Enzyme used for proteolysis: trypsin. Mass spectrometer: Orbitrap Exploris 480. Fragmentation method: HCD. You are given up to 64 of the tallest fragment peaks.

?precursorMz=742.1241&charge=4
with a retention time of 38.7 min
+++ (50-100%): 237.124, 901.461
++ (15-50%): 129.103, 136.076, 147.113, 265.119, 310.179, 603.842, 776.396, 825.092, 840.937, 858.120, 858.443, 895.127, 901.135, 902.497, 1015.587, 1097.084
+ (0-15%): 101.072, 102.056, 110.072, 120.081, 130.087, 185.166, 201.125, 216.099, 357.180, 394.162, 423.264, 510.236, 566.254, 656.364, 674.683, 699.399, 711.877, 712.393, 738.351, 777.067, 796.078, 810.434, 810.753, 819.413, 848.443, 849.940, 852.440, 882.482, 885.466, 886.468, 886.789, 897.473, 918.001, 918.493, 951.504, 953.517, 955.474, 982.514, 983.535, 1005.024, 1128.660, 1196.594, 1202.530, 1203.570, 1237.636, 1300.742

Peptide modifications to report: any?
No, nothing to report.

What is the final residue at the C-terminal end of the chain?
K (lysine).

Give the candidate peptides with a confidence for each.
TYEVSGHDLEALVETDTRFHELIYK
Confidence in the match: 0.99

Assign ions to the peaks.
ion	m/z
y1	147.113
y2	310.179
y3	423.264
y9^2	603.842
y11^2	711.877
y12^2	776.396
y14^2	882.482
y15^2	918.001
y16^2	982.514
y19^3	777.067
y20^3	796.078
y21^3	825.092
y22^3	858.120
y23^3	901.135
y24^3	955.474
b2	265.119
b3	394.162
b10^2	566.254
b11	1202.530
y1-H2O	129.103
y1-NH3	130.087
a2	237.124
Imm-E	102.056
Imm-H	110.072
Imm-F	120.081
Imm-Y	136.076
y23^3 isotope	901.461

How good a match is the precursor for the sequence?
The theoretical m/z is 742.1199, which gives an error of +5.7 ppm.

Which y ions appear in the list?
y1, y2, y3, y9, y11, y12, y14, y15, y16, y19, y20, y21, y22, y23 and y24.

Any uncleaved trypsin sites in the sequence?
1, after R18.